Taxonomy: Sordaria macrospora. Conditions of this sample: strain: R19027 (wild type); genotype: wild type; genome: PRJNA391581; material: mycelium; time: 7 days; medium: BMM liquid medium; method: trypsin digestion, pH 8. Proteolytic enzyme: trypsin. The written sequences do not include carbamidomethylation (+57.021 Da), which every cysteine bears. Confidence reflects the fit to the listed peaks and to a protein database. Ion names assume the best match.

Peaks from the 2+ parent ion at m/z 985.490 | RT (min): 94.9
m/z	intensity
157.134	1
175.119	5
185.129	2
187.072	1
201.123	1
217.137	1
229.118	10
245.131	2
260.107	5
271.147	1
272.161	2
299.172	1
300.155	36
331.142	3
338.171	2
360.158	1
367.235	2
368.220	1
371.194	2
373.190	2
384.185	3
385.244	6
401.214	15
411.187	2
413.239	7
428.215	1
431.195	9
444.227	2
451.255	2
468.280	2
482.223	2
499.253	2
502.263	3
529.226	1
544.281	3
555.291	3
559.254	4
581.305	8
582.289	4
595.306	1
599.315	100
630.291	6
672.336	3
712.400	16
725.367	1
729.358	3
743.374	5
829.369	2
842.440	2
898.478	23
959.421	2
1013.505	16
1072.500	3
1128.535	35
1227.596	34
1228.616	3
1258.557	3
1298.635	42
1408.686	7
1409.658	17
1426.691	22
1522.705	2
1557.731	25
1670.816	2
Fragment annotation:
y1+ +R: 175.119
y3+ +PE: 401.214
y4+ +T: 502.263
y5+ +P: 599.315
y6+ +I: 712.400
y7+ +W: 898.478
y8+ +D: 1013.505
y9+ +D: 1128.535
y10+ +V: 1227.596
y11+ +A: 1298.635
y12+ +Q: 1426.691
y13+ +M: 1557.731
y14+ +L: 1670.816
b2+ +ID: 229.118
b3+ +A: 300.155
b4+ +L: 413.239
b5+ +M: 544.281
b6+ +Q: 672.336
b7+ +A: 743.374
b8+ +V: 842.440
b10+ +DD: 1072.500
y3-NH3+: 384.185
y5-H2O+: 581.305
y5-NH3+: 582.289
y12-H2O+: 1408.686
y12-NH3+: 1409.658
b7-H2O+: 725.367
a2+: 201.123
a3+: 272.161
a4+: 385.244
int. AL-CO: 157.134
int. AL: 185.129
int. DA: 187.072
int. LM-CO: 217.137
int. LM: 245.131
int. MQ: 260.107
int. QAV: 299.172
int. MQA: 331.142
int. LMQ: 373.190
int. DALM: 431.195
int. ALMQ: 444.227
Ranked matches:
#1 IDALMQAVDDWIPTPER (confidence 99%)
Molecular formula: C87H136N22O28S
Bond coverage: 14 of 16
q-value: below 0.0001
Protein: Elongation factor Tu (SMACR_02588, A0A8S8ZRP3)
Protein's organism: Sordaria macrospora
Observed mass: 1968.965 Da